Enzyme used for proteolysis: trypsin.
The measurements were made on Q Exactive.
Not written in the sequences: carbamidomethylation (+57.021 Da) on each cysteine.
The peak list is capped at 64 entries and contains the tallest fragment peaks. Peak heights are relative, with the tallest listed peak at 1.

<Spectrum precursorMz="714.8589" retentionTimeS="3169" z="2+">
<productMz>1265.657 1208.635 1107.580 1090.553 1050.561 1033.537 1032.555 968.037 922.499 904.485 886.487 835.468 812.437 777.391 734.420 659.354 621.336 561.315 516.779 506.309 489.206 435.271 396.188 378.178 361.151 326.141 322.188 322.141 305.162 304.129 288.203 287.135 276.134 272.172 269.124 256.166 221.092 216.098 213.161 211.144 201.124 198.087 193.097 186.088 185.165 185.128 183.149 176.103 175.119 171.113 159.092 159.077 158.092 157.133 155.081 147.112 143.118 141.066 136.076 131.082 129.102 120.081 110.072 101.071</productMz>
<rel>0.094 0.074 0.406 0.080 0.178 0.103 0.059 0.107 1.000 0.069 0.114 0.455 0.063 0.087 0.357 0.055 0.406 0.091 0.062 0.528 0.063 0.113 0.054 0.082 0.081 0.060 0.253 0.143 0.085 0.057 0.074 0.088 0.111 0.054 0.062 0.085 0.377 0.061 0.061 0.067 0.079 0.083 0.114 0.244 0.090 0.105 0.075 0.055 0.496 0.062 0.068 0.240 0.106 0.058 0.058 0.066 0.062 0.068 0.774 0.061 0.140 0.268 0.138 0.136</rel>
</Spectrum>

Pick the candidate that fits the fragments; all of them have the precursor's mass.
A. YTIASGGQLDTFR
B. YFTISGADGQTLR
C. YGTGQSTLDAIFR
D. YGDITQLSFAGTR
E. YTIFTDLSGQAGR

Option C: YGTGQSTLDAIFR. Matching the b and y ions to the spectrum gives 3 for A, 3 for B, 14 for C, 4 for D and 2 for E.

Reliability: 0.99
Marked peaks:
922.499	y8
136.076	imm. Y
506.309	y4
175.119	y1
835.468	y7
621.336	y5
1107.580	y10
221.092	b2
734.420	y6
120.081	imm. F
322.188	y2
186.088	int GQ
159.077	int GT
1050.561	y9
322.141	b3
101.071	imm. Q
193.097	a2
435.271	y3
158.092	y1-17
185.128	int AI
1033.537	y9-17
1265.657	y12
287.135	int TGQ
305.162	y2-17
198.087	int QS-18
361.151	b4-18
1090.553	y10-17
1208.635	y11
904.485	y8-18
141.066	int GT-18
489.206	b5-18
516.779	y9-18^2
269.124	int TGQ-18
131.082	int GT-28
216.098	int QS
1032.555	y9-18
157.133	int AI-28
304.129	b3-18